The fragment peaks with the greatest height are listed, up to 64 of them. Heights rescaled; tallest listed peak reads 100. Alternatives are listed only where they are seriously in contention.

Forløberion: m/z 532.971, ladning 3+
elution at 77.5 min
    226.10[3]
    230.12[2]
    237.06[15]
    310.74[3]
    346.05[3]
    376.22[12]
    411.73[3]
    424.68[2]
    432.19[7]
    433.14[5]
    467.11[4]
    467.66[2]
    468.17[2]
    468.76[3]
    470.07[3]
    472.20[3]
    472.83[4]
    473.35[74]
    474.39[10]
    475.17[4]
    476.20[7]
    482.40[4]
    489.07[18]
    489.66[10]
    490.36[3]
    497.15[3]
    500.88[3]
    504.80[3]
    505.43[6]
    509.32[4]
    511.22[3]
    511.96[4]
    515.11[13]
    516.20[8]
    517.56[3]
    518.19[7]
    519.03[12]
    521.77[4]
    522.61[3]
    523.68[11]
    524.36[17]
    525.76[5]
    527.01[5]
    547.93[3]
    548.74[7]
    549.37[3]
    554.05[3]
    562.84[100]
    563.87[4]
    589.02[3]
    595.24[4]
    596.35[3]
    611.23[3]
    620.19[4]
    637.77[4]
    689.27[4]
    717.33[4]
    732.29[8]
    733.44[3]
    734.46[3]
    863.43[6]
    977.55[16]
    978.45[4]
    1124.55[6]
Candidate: [TMT6plex]-ELPYMNFPK[TMT6plex]
Confidence in the match: firm
Elemental formula: C70[13C]8H119N13[15N]2O18S
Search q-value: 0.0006
Protein: Phosphoenolpyruvate-protein phosphotransferase (ptsI, P08839)
Protein positions: 341-349
Protein's organism: Escherichia coli
Neutral mass: 1595.891 Da
Stretches of unproven order: E1-L2
Interpreted peaks: [(237.06, "y2^2+ or b2^2+"), (376.22, "y1"), (432.19, "b5^2+"), (472.20, "b2"), (473.35, "y2"), (474.39, "y2 M+1"), (489.07, "b6^2+"), (515.11, "y6^2+"), (562.84, "b7^2+"), (732.29, "b4"), (733.44, "b4 M+1"), (863.43, "b5"), (977.55, "b6"), (978.45, "b6 M+1"), (1124.55, "b7")]

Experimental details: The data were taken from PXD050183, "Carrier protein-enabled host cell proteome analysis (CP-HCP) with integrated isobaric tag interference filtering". Sample: Escherichia coli. Sample conditions: strain: DH5-alpha; material: cell lysate digest; medium: LB broth. Proteolytic enzyme: trypsin. Spectra were recorded on Orbitrap Fusion using CID fragmentation. Expect fragment mass errors of up to 0.5 m/z.